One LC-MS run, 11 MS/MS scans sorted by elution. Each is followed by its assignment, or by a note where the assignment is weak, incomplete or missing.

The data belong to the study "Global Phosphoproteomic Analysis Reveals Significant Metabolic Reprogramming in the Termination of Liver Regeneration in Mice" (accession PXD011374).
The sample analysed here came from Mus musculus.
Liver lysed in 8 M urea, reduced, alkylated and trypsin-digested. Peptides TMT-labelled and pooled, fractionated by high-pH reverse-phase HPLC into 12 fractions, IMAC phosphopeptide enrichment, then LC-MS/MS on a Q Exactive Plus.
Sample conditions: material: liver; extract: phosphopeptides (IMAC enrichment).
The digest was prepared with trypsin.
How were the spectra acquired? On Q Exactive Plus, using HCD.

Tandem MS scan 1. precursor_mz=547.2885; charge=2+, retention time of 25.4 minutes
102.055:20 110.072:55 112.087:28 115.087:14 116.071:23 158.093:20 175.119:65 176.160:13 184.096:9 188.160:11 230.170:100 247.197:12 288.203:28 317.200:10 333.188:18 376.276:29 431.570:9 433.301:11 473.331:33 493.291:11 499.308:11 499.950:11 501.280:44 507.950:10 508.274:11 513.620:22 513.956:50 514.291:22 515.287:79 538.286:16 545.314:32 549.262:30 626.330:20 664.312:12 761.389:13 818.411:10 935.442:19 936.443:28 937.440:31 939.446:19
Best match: [TMT6plex]-SLDSEGTR (firm)
Modified residues: a TMT 6/10/11-plex tag on the N-terminus; Theoretical neutral mass: 1092.5614 Da; Error: +1.0 ppm; Backbone bonds with an ion: 5 of 7; Source protein: LIM domain only 7 (Lmo7, A0AAQ4VMW3)
Annotated peaks:
102.055 20 imm(E)
110.072 55 ?
112.087 28 imm(R-NH3)
115.087 14 ?
116.071 23 ?
158.093 20 y1-NH3
175.119 65 y1
176.160 13 ?
184.096 9 ?
188.160 11 ?
230.170 100 whole tag
247.197 12 ?
288.203 28 ?
317.200 10 b1
333.188 18 y3
376.276 29 ?
431.570 9 ?
433.301 11 ?
473.331 33 ?
493.291 11 ?
499.308 11 ?
499.950 11 ?
501.280 44 ?
507.950 10 ?
508.274 11 ?
513.620 22 ?
513.956 50 ?
514.291 22 ?
515.287 79 ?
538.286 16 p-H2O++
545.314 32 b3
549.262 30 y5
626.330 20 ?
664.312 12 ?
761.389 13 b5
818.411 10 b6
935.442 19 ?
936.443 28 ?
937.440 31 ?
939.446 19 ?

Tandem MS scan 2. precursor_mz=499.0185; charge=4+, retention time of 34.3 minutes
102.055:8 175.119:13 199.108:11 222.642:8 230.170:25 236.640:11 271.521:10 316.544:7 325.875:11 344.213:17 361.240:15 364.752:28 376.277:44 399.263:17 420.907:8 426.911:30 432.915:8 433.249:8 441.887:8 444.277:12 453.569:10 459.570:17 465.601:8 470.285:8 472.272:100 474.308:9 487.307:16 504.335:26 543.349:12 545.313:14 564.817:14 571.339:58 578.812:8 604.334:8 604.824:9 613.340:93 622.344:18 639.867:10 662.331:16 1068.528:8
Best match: [TMT6plex]-NQVVPESDS[Phospho]PVK[TMT6plex]R (good)
Modified residues: a TMT 6/10/11-plex tag on the N-terminus, phosphorylation on S9 and a TMT 6/10/11-plex tag on K12; Theoretical neutral mass: 1992.0447 Da; Error: +0.1 ppm; Backbone bonds with an ion: 6 of 12; Source protein: DNA ligase 1 (Lig1, P37913)
Annotated peaks:
102.055 8 imm(E)
175.119 13 y1
199.108 11 ?
222.642 8 ?
230.170 25 whole tag
236.640 11 ?
271.521 10 ?
316.544 7 ?
325.875 11 ?
344.213 17 b1
361.240 15 ?
364.752 28 y4++
376.277 44 ?
399.263 17 y5-H3PO4++
420.907 8 ?
426.911 30 ?
432.915 8 ?
433.249 8 ?
441.887 8 y9+++
444.277 12 a2
453.569 10 ?
459.570 17 ?
465.601 8 ?
470.285 8 ?
472.272 100 b2
474.308 9 ?
487.307 16 ?
504.335 26 ?
543.349 12 a3
545.313 14 ?
564.817 14 y8-H3PO4++
571.339 58 b3
578.812 8 ?
604.334 8 ?
604.824 9 ?
613.340 93 y9-H3PO4++
622.344 18 ?
639.867 10 ?
662.331 16 y9++
1068.528 8 ?

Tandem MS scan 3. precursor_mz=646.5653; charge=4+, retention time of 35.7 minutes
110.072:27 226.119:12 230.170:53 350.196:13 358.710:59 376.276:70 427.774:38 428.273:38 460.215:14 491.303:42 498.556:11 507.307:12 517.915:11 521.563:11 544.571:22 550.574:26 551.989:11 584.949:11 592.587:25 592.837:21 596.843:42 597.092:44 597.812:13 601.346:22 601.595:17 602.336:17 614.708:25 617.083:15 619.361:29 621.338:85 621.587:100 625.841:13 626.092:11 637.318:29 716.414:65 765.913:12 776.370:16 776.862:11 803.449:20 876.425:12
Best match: [TMT6plex]-S[Phospho]PRPQSFC[Carbamidomethyl]HSSSISPQDK[TMT6plex] (tentative); [TMT6plex]-SPRPQS[Phospho]FC[Carbamidomethyl]HSSSISPQDK[TMT6plex] (speculative); [TMT6plex]-SPRPQSFC[Carbamidomethyl]HS[Phospho]SSISPQDK[TMT6plex] (speculative); [TMT6plex]-SPRPQSFC[Carbamidomethyl]HSS[Phospho]SISPQDK[TMT6plex] (speculative)
The site of the modification is ambiguous.
Source protein: Arf-GAP with SH3 domain, ANK repeat and PH domain-containing protein 1 (Asap1, Q9QWY8)
Annotated peaks for the leading candidate:
110.072 27 imm(H)
226.119 12 ?
230.170 53 whole tag
350.196 13 y4-NH3++
358.710 59 y4++
376.276 70 y1
427.774 38 ?
428.273 38 ?
460.215 14 int PQSF
491.303 42 y2
498.556 11 b10+++
507.307 12 ?
517.915 11 ?
521.563 11 ?
544.571 22 ?
550.574 26 ?
551.989 11 ?
584.949 11 ?
592.587 25 ?
592.837 21 ?
596.843 42 ?
597.092 44 ?
597.812 13 ?
601.346 22 y3-H2O
601.595 17 ?
602.336 17 y3-NH3
614.708 25 ?
617.083 15 ?
619.361 29 y3
621.338 85 ?
621.587 100 ?
625.841 13 ?
626.092 11 ?
637.318 29 ?
716.414 65 y4
765.913 12 ?
776.370 16 ?
776.862 11 ?
803.449 20 y5
876.425 12 ?

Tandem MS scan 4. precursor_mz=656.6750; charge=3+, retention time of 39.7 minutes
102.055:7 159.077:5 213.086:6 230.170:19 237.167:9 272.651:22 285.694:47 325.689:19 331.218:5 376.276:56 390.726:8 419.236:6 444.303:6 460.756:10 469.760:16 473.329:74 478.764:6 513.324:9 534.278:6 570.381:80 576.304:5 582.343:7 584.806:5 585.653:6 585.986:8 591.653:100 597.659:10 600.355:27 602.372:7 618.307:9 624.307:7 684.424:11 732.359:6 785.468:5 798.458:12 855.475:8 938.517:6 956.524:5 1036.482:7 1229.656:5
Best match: [TMT6plex]-TLSS[Phospho]PTGTETNPPK[TMT6plex] (tentative); [TMT6plex]-TLS[Phospho]SPTGTETNPPK[TMT6plex] (speculative)
The site of the modification is ambiguous.
Source protein: Cordon-bleu protein-like 1 (Cobll1, Q3UMF0)
Annotated peaks for the leading candidate:
102.055 7 imm(E)
159.077 5 int TG
213.086 6 ?
230.170 19 whole tag
237.167 9 y2++
272.651 22 ?
285.694 47 y3++
325.689 19 ?
331.218 5 b1
376.276 56 y1
390.726 8 ?
419.236 6 ?
444.303 6 b2
460.756 10 ?
469.760 16 ?
473.329 74 y2
478.764 6 ?
513.324 9 b3-H2O
534.278 6 ?
570.381 80 y3
576.304 5 ?
582.343 7 ?
584.806 5 ?
585.653 6 ?
585.986 8 ?
591.653 100 ?
597.659 10 ?
600.355 27 b4-H3PO4
602.372 7 ?
618.307 9 ?
624.307 7 ?
684.424 11 y4
732.359 6 ?
785.468 5 y5
798.458 12 b6-H3PO4
855.475 8 b7-H3PO4
938.517 6 ?
956.524 5 b8-H3PO4
1036.482 7 b8-H2O
1229.656 5 ?

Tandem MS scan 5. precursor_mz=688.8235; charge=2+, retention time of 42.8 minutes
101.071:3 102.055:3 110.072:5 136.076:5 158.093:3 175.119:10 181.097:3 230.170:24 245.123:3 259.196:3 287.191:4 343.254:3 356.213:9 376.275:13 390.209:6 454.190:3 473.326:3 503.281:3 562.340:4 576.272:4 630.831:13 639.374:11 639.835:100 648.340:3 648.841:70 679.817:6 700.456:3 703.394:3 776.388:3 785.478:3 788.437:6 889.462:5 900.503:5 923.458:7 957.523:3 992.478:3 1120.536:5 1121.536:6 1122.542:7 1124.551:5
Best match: [TMT6plex]-GS[Phospho]FSLGEQSR (firm)
Modified residues: a TMT 6/10/11-plex tag on the N-terminus and phosphorylation on S2; Theoretical neutral mass: 1375.6336 Da; Error: -0.8 ppm; Backbone bonds with an ion: 6 of 9; Source protein: DDB1- and CUL4-associated factor 11 (Dcaf11, Q91VU6)
Annotated peaks:
101.071 3 imm(Q)
102.055 3 imm(E)
110.072 5 ?
136.076 5 ?
158.093 3 y1-NH3
175.119 10 y1
181.097 3 ?
230.170 24 whole tag
245.123 3 y2-NH3
259.196 3 a1
287.191 4 b1
343.254 3 ?
356.213 9 b2-H3PO4
376.275 13 ?
390.209 6 y3
454.190 3 b2
473.326 3 ?
503.281 3 b3-H3PO4
562.340 4 ?
576.272 4 y5
630.831 13 ?
639.374 11 ?
639.835 100 p-H3PO4++
648.340 3 ?
648.841 70 ?
679.817 6 p-H2O++
700.456 3 ?
703.394 3 b5-H3PO4
776.388 3 y7
785.478 3 ?
788.437 6 ?
889.462 5 b7-H3PO4
900.503 5 ?
923.458 7 y8
957.523 3 ?
992.478 3 y9-H3PO4
1120.536 5 ?
1121.536 6 ?
1122.542 7 ?
1124.551 5 ?

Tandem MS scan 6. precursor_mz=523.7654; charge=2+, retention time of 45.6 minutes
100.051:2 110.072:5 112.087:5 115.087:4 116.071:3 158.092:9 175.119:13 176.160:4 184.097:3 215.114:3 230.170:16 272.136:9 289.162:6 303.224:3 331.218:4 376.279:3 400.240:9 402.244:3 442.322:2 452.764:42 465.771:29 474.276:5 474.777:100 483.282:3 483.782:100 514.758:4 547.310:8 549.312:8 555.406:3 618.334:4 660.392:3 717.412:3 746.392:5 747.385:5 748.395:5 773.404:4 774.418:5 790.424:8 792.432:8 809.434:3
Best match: [TMT6plex]-TS[Phospho]FLGGR (firm)
Modified residues: a TMT 6/10/11-plex tag on the N-terminus and phosphorylation on S2; Theoretical neutral mass: 1045.5161 Da; Error: +0.2 ppm; Backbone bonds with an ion: 5 of 6; Source protein: Protein ABHD15 (Abhd15, Q5F2F2)
Annotated peaks:
100.051 2 ?
110.072 5 ?
112.087 5 imm(R-NH3)
115.087 4 ?
116.071 3 ?
158.092 9 y1-NH3
175.119 13 y1
176.160 4 ?
184.097 3 ?
215.114 3 y2-NH3
230.170 16 whole tag
272.136 9 y3-NH3
289.162 6 y3
303.224 3 a1
331.218 4 b1
376.279 3 ?
400.240 9 b2-H3PO4
402.244 3 y4
442.322 2 ?
452.764 42 ?
465.771 29 ?
474.276 5 ?
474.777 100 p-H3PO4++
483.282 3 ?
483.782 100 ?
514.758 4 p-H2O++
547.310 8 b3-H3PO4
549.312 8 y5
555.406 3 ?
618.334 4 y6-H3PO4
660.392 3 b4-H3PO4
717.412 3 b5-H3PO4
746.392 5 ?
747.385 5 ?
748.395 5 ?
773.404 4 ?
774.418 5 ?
790.424 8 ?
792.432 8 ?
809.434 3 ?

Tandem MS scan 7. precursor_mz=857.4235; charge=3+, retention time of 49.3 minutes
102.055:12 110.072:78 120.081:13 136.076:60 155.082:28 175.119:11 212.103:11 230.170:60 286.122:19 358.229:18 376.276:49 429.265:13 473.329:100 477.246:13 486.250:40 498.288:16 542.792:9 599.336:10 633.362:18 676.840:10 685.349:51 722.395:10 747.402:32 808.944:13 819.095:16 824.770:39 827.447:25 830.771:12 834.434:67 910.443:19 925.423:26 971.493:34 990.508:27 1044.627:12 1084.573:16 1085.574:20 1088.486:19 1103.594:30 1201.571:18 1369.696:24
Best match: [TMT6plex]-QAS[Phospho]TVEYLPGMLHSNC[Carbamidomethyl]PK[TMT6plex] (good); [TMT6plex]-QAST[Phospho]VEYLPGMLHSNC[Carbamidomethyl]PK[TMT6plex] (speculative)
The site of the modification is ambiguous.
Modified residues: a TMT 6/10/11-plex tag on the N-terminus, phosphorylation on S3, carbamidomethylation on C16 and a TMT 6/10/11-plex tag on K18; Theoretical neutral mass: 2569.2476 Da; Error: +0.4 ppm; Backbone bonds with an ion: 12 of 17; Source protein: Nonsense-mediated mRNA decay factor SMG8 (Smg8, Q8VE18)
Annotated peaks for the leading candidate:
102.055 12 imm(E)
110.072 78 imm(H)
120.081 13 ?
136.076 60 imm(Y)
155.082 28 int PG
175.119 11 ?
212.103 11 ?
230.170 60 whole tag
286.122 19 int PGM
358.229 18 b1
376.276 49 y1
429.265 13 b2
473.329 100 y2
477.246 13 y6-H2O++
486.250 40 y6++
498.288 16 b3-H3PO4
542.792 9 y7++
599.336 10 b4-H3PO4
633.362 18 y3
676.840 10 y10-NH3++
685.349 51 y10++
722.395 10 ?
747.402 32 y4
808.944 13 ?
819.095 16 ?
824.770 39 p-H3PO4+++
827.447 25 b6-H3PO4
830.771 12 ?
834.434 67 y5
910.443 19 ?
925.423 26 b6
971.493 34 y6
990.508 27 b7-H3PO4
1044.627 12 ?
1084.573 16 y7
1085.574 20 y7 13C
1088.486 19 b7
1103.594 30 b8-H3PO4
1201.571 18 b8
1369.696 24 y10

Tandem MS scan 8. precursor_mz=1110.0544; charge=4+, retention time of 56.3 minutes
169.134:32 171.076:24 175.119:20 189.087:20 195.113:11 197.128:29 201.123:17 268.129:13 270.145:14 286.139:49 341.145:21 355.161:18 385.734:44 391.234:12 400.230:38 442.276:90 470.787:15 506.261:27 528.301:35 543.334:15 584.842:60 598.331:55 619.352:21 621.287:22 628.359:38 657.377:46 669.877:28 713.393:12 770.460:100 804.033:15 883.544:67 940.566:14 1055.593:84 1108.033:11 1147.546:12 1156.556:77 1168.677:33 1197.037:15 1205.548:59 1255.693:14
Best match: [TMT6plex]-EALNIIGDISTSTVSTPVPPPVDDTWLQNTSGHS[Phospho]PTPQR (fair); [TMT6plex]-EALNIIGDISTSTVSTPVPPPVDDTWLQNTS[Phospho]GHSPTPQR (speculative)
The site of the modification is ambiguous.
Source protein: Dynamin-2 (Dnm2, P39054)
Annotated peaks for the leading candidate:
169.134 32 int PV-CO
171.076 24 int ST-H2O
175.119 20 y1
189.087 20 int ST
195.113 11 int PP
197.128 29 int PV
201.123 17 int IS
268.129 13 ?
270.145 14 ?
286.139 49 int IGD
341.145 21 ?
355.161 18 ?
385.734 44 ?
391.234 12 int PVPP
400.230 38 y3
442.276 90 ?
470.787 15 ?
506.261 27 int PPPVD
528.301 35 ?
543.334 15 b3
584.842 60 ?
598.331 55 y5
619.352 21 ?
621.287 22 int PPPVDD
628.359 38 ?
657.377 46 b4
669.877 28 ?
713.393 12 ?
770.460 100 b5
804.033 15 y21+++
883.544 67 b6
940.566 14 b7
1055.593 84 b8
1108.033 11 y20-H3PO4++
1147.546 12 ?
1156.556 77 y21-H3PO4++
1168.677 33 b9
1197.037 15 y21-NH3++
1205.548 59 y21++
1255.693 14 ?

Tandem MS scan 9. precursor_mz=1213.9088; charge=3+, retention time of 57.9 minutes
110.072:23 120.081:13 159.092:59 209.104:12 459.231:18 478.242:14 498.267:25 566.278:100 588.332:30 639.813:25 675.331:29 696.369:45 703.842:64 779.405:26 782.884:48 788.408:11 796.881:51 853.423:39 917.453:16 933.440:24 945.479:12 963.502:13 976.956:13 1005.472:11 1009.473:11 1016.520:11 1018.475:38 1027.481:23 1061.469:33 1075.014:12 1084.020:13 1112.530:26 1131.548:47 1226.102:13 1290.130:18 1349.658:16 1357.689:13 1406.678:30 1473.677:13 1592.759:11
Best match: [TMT6plex]-RSDAEEVDFAGWLC[Carbamidomethyl]STIGLNQPST[Phospho]PTHAASI (good)
Modified residues: a TMT 6/10/11-plex tag on the N-terminus, carbamidomethylation on C14 and phosphorylation on T24; Theoretical neutral mass: 3638.6915 Da; Error: +3.6 ppm; Backbone bonds with an ion: 19 of 30; Source protein: Dual specificity mitogen-activated protein kinase kinase 1 (Map2k1, P31938)
Annotated peaks:
110.072 23 imm(H)
120.081 13 imm(F)
159.092 59 imm(W)
209.104 12 int HA
459.231 18 b6++
478.242 14 int PTHAA
498.267 25 y5
566.278 100 b8++
588.332 30 b3
639.813 25 b9++
675.331 29 b10++
696.369 45 y7
703.842 64 b11++
779.405 26 y8-H3PO4
782.884 48 ?
788.408 11 b5
796.881 51 b12++
853.423 39 b13++
917.453 16 b6
933.440 24 b14++
945.479 12 ?
963.502 13 ?
976.956 13 b15++
1005.472 11 ?
1009.473 11 ?
1016.520 11 b7
1018.475 38 b16-H2O++
1027.481 23 b16++
1061.469 33 y10
1075.014 12 b17-H2O++
1084.020 13 b17++
1112.530 26 b18++
1131.548 47 b8
1226.102 13 b20++
1290.130 18 b21++
1349.658 16 b10
1357.689 13 ?
1406.678 30 b11
1473.677 13 y14
1592.759 11 b12

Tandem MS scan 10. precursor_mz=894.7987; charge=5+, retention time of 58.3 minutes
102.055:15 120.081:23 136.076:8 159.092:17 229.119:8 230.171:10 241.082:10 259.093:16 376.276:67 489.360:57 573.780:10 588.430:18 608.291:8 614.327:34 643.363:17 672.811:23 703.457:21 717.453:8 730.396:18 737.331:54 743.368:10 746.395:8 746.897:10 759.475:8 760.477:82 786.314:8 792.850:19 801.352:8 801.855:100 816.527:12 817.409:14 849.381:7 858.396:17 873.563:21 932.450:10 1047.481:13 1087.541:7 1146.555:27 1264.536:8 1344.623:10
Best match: [TMT6plex]-DVAGASWGNVSGEEEEEEDGPAVLVEQLTDS[Phospho]AM[Oxidation]EPTGPSR (speculative); [TMT6plex]-DVAGASWGNVS[Phospho]GEEEEEEDGPAVLVEQLTDSAM[Oxidation]EPTGPSR (speculative); [TMT6plex]-DVAGASWGNVSGEEEEEEDGPAVLVEQLT[Phospho]DSAM[Oxidation]EPTGPSR (speculative)
The site of the modification is ambiguous.
Annotated peaks for the leading candidate:
102.055 15 imm(E)
120.081 23 ?
136.076 8 ?
159.092 17 imm(W)
229.119 8 ?
230.171 10 whole tag
241.082 10 ?
259.093 16 ?
376.276 67 ?
489.360 57 ?
573.780 10 ?
588.430 18 ?
608.291 8 ?
614.327 34 y6
643.363 17 b5
672.811 23 ?
703.457 21 ?
717.453 8 ?
730.396 18 b6
737.331 54 ?
743.368 10 y7
746.395 8 ?
746.897 10 ?
759.475 8 ?
760.477 82 ?
786.314 8 ?
792.850 19 ?
801.352 8 ?
801.855 100 ?
816.527 12 ?
817.409 14 ?
849.381 7 ?
858.396 17 y16-H3PO4++
873.563 21 ?
932.450 10 ?
1047.481 13 ?
1087.541 7 b9
1146.555 27 ?
1264.536 8 ?
1344.623 10 ?

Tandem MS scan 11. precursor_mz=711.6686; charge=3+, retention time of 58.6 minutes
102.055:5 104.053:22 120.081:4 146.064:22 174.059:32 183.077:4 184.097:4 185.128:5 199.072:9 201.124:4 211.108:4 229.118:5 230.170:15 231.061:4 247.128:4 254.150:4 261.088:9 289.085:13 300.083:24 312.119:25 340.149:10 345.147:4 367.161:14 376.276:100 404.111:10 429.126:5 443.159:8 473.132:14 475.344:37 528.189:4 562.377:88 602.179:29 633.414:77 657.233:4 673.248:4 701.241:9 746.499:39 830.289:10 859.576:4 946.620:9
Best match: [Acetyl]-MDDS[Phospho]EVESTASILASVK[TMT6plex] (good)
Modified residues: acetylation on the N-terminus, phosphorylation on S4 and a TMT 6/10/11-plex tag on K17; Theoretical neutral mass: 2131.9799 Da; Error: +1.9 ppm; Backbone bonds with an ion: 10 of 16
Annotated peaks:
102.055 5 imm(E)
104.053 22 imm(M)
120.081 4 ?
146.064 22 a1
174.059 32 b1
183.077 4 ?
184.097 4 ?
185.128 5 int LA
199.072 9 ?
201.124 4 int SI
211.108 4 int EV-H2O
229.118 5 int EV
230.170 15 whole tag
231.061 4 int DD
247.128 4 ?
254.150 4 ?
261.088 9 a2
289.085 13 b2
300.083 24 ?
312.119 25 ?
340.149 10 ?
345.147 4 ?
367.161 14 ?
376.276 100 y1
404.111 10 b3
429.126 5 ?
443.159 8 ?
473.132 14 b4-H3PO4
475.344 37 y2
528.189 4 ?
562.377 88 y3
602.179 29 b5-H3PO4
633.414 77 y4
657.233 4 ?
673.248 4 ?
701.241 9 b6-H3PO4
746.499 39 y5
830.289 10 b7-H3PO4
859.576 4 y6
946.620 9 y7